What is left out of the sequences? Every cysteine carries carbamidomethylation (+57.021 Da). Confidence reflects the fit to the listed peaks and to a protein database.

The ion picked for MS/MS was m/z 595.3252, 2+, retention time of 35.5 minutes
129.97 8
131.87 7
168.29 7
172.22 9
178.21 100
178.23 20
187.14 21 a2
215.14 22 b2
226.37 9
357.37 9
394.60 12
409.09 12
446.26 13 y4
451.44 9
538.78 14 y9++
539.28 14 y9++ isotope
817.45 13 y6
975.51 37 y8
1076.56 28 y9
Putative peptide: ITGTK(gg)EGIEK, 85%; something else, 15%
Calculated monoisotopic mass: 1188.6350 Da; Precursor mass error: +0.7 ppm; From protein: Vigilin (HDLBP, Q00341); Observed mass: 1188.636 Da; Order not fixed by the main ion series: G3-T4, K5-E6, G7-K10

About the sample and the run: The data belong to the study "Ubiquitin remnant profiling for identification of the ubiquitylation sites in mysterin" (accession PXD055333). The sample is from Homo sapiens. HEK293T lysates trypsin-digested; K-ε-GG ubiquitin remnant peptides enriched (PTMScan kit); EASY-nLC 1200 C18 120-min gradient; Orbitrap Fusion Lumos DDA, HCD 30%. Conditions of this sample: strain: HEK293T; material: cells; genotype: mysterin RING finger mutant (H4014N) overexpression; extract: K-ε-GG ubiquitin remnant peptide enrichment. The proteins underwent trypsin digestion. Fragmentation was carried out by HCD, with Orbitrap Fusion Lumos as the instrument.